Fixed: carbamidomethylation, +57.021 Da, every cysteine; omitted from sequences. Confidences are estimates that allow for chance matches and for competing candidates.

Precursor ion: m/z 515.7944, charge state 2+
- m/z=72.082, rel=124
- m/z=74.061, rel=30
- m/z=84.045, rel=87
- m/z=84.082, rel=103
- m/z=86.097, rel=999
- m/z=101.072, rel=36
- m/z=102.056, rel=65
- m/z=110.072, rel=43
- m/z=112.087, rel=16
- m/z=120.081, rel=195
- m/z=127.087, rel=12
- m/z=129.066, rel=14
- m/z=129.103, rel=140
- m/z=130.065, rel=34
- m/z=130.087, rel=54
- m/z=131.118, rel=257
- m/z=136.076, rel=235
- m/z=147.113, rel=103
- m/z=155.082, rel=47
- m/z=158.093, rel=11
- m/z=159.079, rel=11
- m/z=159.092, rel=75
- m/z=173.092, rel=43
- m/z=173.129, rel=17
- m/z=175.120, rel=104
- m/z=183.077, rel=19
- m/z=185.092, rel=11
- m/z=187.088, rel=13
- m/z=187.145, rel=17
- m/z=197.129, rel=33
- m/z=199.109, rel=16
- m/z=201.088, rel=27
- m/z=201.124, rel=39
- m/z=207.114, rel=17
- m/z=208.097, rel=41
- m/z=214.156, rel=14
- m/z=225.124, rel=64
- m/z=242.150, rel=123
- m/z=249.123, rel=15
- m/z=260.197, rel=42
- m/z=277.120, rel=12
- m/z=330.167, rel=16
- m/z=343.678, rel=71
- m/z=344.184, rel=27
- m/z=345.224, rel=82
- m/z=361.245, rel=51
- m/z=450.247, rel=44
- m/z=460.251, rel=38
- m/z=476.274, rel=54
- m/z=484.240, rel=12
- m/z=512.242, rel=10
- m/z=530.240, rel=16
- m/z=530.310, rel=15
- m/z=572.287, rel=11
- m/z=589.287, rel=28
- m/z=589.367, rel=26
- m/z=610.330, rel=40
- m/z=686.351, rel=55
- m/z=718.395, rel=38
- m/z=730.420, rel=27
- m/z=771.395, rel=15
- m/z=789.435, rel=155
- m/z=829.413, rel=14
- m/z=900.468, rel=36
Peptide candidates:
- LQAEIDTLK (confidence 99%)
Modifications: none
Formula: C45H79N11O16
Monoisotopic mass: 1029.5706 Da
Intensity explained: 56%
Backbone bonds with an ion: 6 of 8
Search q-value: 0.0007
From protein: Keratin, type II cytoskeletal 7 (Krt7, Q9DCV7)
Position in protein: 312-320
Protein's organism: Mus musculus
Precursor neutral mass: 1029.574 Da
Order not shown by the fragments: L1-Q2, E4-I5
Interpreted peaks: 147.113 is y1+ +K, 260.197 is y2+ +L, 361.245 is y3+ +T, 476.274 is y4+ +D, 718.395 is y6+ +EI, 789.435 is y7+ +A, 242.150 is b2+ +LQ, 771.395 is b7+, 129.103 is y1-H2O+, 130.087 is y1-NH3+, 900.468 is y8-NH3+, 450.247 is y8-H2O++, 225.124 is b2-NH3+, 214.156 is a2+, 173.092 is internal-AE-CO, 183.077 is internal-AE-H2O, 201.088 is internal-AE, 330.167 is internal-IDT, 74.061 is Imm-T, 84.045 is Imm-E-H2O, 84.082 is Imm-K-NH3, 86.097 is Imm-L/I, 101.072 is Imm-Q, 102.056 is Imm-E

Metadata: Source organism: Mus musculus. The sample: strain: GAN-KP gastric cancer cells; material: extracellular vesicles from conditioned medium. The proteins underwent trypsin digestion. Acquisition instrument: Q Exactive.